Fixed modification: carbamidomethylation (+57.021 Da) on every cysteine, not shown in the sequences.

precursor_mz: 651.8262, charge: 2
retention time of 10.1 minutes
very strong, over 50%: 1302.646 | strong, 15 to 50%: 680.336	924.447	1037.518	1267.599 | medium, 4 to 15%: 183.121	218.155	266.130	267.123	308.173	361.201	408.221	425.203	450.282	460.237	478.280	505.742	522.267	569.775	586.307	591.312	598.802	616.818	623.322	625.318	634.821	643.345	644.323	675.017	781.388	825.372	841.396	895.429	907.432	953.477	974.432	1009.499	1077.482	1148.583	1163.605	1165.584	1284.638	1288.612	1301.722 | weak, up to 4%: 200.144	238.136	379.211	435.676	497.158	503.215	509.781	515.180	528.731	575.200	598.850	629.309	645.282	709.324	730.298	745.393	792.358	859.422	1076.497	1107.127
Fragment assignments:
408.221 → y3+
522.267 → y4+
623.322 → y5+
825.372 → y7+
924.447 → y8+
1037.518 → y9+
1165.584 → y10+
266.130 → b2+
379.211 → b3+
478.280 → b4+
680.336 → b6+
781.388 → b7+
895.429 → b8+
907.432 → y8-NH3+
361.201 → b3-H2O+
569.775 → b10-H2O++
450.282 → a4+
1302.646 → precursor+
Potential peptides:
1) HQLVSDTNNFK (very strong)
Mods: none
Elemental formula: C56H87N17O19
Calculated monoisotopic mass: 1301.6364 Da
Precursor error: +1.1 ppm
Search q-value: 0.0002
From protein: Alanine--tRNA ligase (PBANKA_1143600, A0A509APN9)
Protein positions: 644-654
Species: Plasmodium berghei
Observed mass: 1301.638 Da
Stretches of unproven order: S5-D6, N9-K11

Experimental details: The protease here was trypsin. Measurements were performed with timsTOF Pro as the instrument.